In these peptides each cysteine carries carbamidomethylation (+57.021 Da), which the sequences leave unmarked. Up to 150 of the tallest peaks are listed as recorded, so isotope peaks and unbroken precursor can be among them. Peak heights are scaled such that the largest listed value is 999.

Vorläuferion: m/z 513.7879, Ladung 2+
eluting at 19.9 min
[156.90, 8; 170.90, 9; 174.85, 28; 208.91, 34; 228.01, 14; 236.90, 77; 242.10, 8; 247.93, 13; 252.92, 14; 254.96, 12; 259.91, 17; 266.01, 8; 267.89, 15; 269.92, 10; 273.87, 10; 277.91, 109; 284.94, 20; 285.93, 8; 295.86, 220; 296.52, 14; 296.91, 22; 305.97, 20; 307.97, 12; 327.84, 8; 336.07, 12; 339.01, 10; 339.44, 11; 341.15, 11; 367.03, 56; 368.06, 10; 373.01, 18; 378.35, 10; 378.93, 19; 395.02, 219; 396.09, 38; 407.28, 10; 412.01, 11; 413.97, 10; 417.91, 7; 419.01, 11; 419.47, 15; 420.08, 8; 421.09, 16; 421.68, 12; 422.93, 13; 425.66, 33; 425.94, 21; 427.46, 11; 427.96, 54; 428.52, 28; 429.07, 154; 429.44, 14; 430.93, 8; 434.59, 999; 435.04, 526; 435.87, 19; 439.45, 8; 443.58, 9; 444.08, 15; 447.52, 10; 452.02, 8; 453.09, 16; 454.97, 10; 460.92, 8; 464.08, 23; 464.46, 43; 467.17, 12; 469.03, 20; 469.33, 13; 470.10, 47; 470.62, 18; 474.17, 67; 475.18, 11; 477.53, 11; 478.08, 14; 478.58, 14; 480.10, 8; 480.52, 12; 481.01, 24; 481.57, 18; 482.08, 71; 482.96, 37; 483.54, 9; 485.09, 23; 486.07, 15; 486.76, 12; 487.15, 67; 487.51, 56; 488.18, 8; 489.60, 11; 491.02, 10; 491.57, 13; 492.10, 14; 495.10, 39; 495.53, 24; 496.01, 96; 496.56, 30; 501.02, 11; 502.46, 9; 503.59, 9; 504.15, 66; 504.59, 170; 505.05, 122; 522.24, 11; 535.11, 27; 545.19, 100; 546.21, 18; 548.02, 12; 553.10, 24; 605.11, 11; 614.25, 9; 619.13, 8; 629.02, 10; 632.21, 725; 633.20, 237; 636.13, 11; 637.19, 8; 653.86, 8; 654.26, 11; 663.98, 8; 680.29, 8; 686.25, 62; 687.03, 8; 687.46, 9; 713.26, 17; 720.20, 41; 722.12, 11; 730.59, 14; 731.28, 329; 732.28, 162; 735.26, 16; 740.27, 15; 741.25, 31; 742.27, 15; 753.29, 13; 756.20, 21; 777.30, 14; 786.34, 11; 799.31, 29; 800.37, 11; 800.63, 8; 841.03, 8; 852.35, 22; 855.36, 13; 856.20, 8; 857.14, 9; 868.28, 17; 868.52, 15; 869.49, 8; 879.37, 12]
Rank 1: SAHVSATVVR 99%
Formula: C43H75N15O14
Monoisotopic mass: 1025.5618 Da
Mass error: -0.5 ppm
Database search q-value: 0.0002
Labelled peaks: 174.85 y1 | 474.17 y4 | 545.19 y5 | 632.21 y6 | 731.28 y7 | 434.59 y8²⁺ | 470.10 y9²⁺ | 295.86 b3 | 395.02 b4 | 482.08 b5 | 553.10 b6 | 852.35 b9 | 277.91 b3-H2O | 464.08 b5-H2O | 535.11 b6-H2O | 367.03 a4 | 504.59 precursor-H2O²⁺ | 396.09 b4 M+1 | 475.18 y4 M+1 | 546.21 y5 M+1 | 633.20 y6 M+1 | 732.28 y7 M+1

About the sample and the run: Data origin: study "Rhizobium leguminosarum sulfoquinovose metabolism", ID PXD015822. Derived from Rhizobium cf. leguminosarum. Recorded for this sample: material: whole cell lysate; treatment: sulfoquinovose. Proteins were cut into peptides with trypsin. Note that the data were acquired on LTQ Orbitrap Elite with CID fragmentation. MS2 resolution: low (0.5 m/z tolerance).